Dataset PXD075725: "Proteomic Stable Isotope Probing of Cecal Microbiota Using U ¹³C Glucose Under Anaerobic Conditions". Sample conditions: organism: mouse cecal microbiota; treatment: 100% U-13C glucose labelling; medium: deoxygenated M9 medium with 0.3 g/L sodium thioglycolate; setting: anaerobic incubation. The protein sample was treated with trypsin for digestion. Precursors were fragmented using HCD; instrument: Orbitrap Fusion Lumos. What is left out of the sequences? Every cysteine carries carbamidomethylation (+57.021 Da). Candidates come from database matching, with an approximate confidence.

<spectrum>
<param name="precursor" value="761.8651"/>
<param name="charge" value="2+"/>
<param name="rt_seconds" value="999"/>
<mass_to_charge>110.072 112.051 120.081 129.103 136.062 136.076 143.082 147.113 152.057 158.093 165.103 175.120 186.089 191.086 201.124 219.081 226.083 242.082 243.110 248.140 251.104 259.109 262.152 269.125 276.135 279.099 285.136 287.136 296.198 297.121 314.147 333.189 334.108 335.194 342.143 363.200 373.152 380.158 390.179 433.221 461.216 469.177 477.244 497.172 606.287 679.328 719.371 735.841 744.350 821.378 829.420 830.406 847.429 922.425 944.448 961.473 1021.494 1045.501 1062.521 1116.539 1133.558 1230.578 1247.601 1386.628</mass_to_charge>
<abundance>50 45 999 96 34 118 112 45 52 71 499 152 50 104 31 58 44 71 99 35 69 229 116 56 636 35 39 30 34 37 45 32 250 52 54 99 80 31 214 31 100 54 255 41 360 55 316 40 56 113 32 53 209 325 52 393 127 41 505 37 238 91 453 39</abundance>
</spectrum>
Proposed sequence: unassigned
Neutral mass: 1521.716 Da